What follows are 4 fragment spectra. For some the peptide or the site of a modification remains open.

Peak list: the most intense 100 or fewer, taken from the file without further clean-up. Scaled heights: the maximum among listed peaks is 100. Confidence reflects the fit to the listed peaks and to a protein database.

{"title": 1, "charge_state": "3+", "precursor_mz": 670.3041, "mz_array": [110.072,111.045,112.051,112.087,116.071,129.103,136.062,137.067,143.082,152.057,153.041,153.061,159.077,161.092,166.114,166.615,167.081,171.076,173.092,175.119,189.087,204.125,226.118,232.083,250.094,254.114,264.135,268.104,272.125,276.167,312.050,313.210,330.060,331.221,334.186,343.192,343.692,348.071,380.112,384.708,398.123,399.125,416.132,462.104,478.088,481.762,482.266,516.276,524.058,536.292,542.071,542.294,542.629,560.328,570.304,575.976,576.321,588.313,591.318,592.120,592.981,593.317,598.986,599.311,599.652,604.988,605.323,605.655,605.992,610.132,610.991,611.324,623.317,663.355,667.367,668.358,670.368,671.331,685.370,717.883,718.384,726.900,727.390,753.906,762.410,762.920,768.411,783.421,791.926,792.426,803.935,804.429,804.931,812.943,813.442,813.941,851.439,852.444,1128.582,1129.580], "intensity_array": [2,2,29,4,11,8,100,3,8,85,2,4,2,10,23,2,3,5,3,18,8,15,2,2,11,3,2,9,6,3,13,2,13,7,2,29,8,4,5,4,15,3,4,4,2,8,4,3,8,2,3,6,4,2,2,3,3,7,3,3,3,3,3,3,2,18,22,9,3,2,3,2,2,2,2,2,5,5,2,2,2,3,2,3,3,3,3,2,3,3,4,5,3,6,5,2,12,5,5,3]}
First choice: STTAARPPS(ph)PPT(ph)PAADRR
Posterior probability: 0.45
Lower-ranked matches: STT(ph)AARPPSPPT(ph)PAADRR, 0.30; S(ph)TTAARPPSPPT(ph)PAADRR, 0.10; ST(ph)TAARPPSPPT(ph)PAADRR, 0.05
The fragments leave the site open.
Peak annotations for the leading candidate: y1+ = 175.119 | y2+ = 331.221 | y2++ = 166.114 | b2+ = 189.087 | b6+ = 588.313 | b7+ = 685.370 | y2-H2O+ = 313.210 | y7-H3PO4+ = 768.411 | y7-H3PO4++ = 384.708 | y9-H3PO4++ = 481.762 | b2-H2O+ = 171.076 | b3-H2O+ = 272.125 | b6-H2O+ = 570.304 | b9-H3PO4+ = 851.439 | a2+ = 161.092 | immonium R-NH3 = 112.087 | y2++ isotope = 166.615 | y9-H3PO4++ isotope = 482.266 | b9-H3PO4+ isotope = 852.444

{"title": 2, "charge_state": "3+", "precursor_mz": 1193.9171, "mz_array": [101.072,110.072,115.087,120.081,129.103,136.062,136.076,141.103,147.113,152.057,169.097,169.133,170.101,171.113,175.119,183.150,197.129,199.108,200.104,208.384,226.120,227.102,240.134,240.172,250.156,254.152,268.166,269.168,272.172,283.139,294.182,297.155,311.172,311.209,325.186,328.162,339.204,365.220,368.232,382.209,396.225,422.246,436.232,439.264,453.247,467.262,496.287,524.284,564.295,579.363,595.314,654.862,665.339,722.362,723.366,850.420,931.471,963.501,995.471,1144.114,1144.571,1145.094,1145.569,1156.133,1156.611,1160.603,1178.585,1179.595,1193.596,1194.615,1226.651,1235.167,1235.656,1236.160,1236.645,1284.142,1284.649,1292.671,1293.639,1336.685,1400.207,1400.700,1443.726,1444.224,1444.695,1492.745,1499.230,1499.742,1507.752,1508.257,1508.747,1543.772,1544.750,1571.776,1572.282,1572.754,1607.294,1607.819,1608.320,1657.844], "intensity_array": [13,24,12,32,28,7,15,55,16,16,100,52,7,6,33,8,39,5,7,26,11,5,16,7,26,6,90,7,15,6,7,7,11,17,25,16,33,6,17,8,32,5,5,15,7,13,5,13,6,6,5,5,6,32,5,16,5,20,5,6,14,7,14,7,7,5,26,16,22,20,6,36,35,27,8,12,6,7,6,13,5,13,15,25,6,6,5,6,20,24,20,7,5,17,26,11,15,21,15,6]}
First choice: unassigned

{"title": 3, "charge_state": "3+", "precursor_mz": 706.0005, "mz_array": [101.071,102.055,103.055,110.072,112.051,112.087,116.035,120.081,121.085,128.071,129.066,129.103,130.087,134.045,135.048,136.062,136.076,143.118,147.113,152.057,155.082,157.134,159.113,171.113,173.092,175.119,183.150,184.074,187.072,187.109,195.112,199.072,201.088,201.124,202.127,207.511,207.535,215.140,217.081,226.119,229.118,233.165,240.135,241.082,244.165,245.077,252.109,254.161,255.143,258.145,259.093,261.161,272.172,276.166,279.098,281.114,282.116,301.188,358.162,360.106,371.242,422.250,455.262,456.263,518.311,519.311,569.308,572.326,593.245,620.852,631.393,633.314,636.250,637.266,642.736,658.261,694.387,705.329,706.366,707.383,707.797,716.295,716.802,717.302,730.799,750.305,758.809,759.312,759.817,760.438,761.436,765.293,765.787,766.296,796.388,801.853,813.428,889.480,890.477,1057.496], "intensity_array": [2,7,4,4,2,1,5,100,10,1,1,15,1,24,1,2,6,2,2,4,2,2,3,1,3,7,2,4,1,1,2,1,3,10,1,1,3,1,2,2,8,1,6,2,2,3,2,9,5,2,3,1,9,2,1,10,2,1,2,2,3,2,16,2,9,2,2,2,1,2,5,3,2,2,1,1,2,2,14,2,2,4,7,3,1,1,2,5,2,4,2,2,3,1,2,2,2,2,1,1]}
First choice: RPS(ph)VLYDEDAEEIFVPR as its M+1 isotope
Posterior probability: 0.95
Lower-ranked matches: none found
Share of listed intensity explained: 48%
Bond coverage: 9 of 16
Peak annotations: y1+ = 175.119 | y2+ = 272.172 | y3+ = 371.242 | y4+ = 518.311 | y5+ = 631.393 | y6+ = 760.438 | y7+ = 889.480 | b2+ = 254.161 | b5+ = 633.314 | y2-NH3+ = 255.143 | b4-H3PO4+ = 422.250 | b4-NH3++ = 252.109 | b7-H3PO4+ = 813.428 | b9-H3PO4+ = 1057.496 | int. AE-CO = 173.092 | int. DA = 187.072 | int. AE = 201.088 | int. DE-CO = 217.081 | int. IF-CO = 233.165 | int. EE-H2O = 241.082 | int. DE = 245.077 | int. EE = 259.093 | int. IF = 261.161 | int. YD = 279.098 | int. DED = 360.106 | immonium E = 102.055 | immonium R-NH3 = 112.087 | immonium F = 120.081 | immonium Y = 136.076 | immonium F isotope = 121.085 | y4+ isotope = 519.311 | y6+ isotope = 761.436 | y7+ isotope = 890.477

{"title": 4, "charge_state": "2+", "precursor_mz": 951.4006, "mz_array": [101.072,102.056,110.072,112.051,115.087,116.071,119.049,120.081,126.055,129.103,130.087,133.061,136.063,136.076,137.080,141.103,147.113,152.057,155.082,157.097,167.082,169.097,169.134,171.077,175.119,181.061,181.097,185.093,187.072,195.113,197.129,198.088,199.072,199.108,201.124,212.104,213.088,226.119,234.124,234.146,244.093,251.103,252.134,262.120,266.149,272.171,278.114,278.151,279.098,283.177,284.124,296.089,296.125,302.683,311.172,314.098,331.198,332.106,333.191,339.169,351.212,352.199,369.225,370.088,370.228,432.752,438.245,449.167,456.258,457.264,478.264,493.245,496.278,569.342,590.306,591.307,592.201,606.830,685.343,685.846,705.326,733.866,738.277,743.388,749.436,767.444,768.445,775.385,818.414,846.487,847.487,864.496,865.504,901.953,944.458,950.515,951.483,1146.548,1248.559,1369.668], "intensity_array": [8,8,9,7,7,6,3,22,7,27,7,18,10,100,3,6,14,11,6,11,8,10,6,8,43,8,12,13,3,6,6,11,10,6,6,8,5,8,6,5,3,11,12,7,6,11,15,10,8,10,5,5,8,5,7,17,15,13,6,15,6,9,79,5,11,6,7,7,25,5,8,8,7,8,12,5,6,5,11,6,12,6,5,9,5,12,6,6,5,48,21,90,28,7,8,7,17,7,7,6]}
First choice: ESDYNFS(ph)DPPTLSPPR
Posterior probability: 0.99
Lower-ranked matches: none found
Share of listed intensity explained: 59%
Bond coverage: 8 of 15
Peak annotations: y1+ = 175.119 | y2+ = 272.171 | y3+ = 369.225 | y4+ = 456.258 | y5+ = 569.342 | y7+ = 767.444 | y8+ = 864.496 | y8++ = 432.752 | b3+ = 332.106 | y3-H2O+ = 351.212 | y3-NH3+ = 352.199 | y4-H2O+ = 438.245 | y7-H2O+ = 749.436 | y8-H2O+ = 846.487 | b2-H2O+ = 199.072 | b3-H2O+ = 314.098 | b6-H2O+ = 738.277 | a1+ = 102.056 | int. SP-CO = 157.097 | int. SP-H2O = 167.082 | int. PT-H2O = 181.097 | int. SP = 185.093 | int. PP = 195.113 | int. PT = 199.108 | int. LS = 201.124 | int. DP = 213.088 | int. NF-CO = 234.124 | int. DY-CO = 251.103 | int. NF = 262.120 | int. YN = 278.114 | int. DY = 279.098 | int. PPTLS = 496.278 | immonium F = 120.081 | immonium Y = 136.076 | immonium Y isotope = 137.080 | y3+ isotope = 370.228 | y4+ isotope = 457.264 | y7+ isotope = 768.445 | y8-H2O+ isotope = 847.487 | y8+ isotope = 865.504

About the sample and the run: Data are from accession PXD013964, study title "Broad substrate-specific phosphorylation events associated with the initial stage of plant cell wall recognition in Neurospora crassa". The sample material stems from Neurospora crassa. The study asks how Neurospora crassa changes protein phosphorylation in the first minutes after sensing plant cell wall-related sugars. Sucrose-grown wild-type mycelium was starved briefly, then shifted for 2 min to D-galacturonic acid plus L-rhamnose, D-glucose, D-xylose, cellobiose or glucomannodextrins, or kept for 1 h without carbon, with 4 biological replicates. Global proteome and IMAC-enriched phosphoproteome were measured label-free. The measurements were made on Q Exactive.